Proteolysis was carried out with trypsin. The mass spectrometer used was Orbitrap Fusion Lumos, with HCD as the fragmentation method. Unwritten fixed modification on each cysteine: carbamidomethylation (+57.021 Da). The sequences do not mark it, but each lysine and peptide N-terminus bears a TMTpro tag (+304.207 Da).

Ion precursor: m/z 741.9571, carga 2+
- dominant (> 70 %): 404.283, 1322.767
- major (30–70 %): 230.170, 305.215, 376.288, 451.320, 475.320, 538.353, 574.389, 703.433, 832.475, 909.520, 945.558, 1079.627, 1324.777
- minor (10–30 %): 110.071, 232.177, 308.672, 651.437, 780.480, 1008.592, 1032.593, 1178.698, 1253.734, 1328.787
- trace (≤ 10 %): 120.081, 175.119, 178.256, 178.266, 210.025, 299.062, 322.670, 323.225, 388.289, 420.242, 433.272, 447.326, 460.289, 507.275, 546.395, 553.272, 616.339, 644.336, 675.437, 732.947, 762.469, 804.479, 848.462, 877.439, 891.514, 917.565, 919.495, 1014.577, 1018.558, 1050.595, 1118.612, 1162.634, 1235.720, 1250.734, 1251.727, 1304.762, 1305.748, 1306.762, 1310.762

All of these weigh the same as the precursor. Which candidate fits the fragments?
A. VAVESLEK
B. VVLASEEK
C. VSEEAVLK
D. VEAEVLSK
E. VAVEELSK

VAVEELSK, choice E. b and y ions matched to peaks: 10 for A, 4 for B, 5 for C, 8 for D and 14 for E.

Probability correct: 99%
Ion assignments: {"b1": 404.283, "b2": 475.320, "b5": 832.475, "y7": 1079.627, "y2": 538.353, "b3": 574.389, "y1": 451.320, "y5": 909.520, "a1": 376.288, "b6": 945.558, "b4": 703.433, "intact tag": 305.215, "y3": 651.437, "y4": 780.480, "y6": 1008.592, "b7": 1032.593, "a5": 804.479, "a3": 546.395, "y5-H2O": 891.514, "parent-H2O^2": 732.947, "a6": 917.565, "y4-H2O": 762.469, "b7-H2O": 1014.577, "a4": 675.437, "a2": 447.326}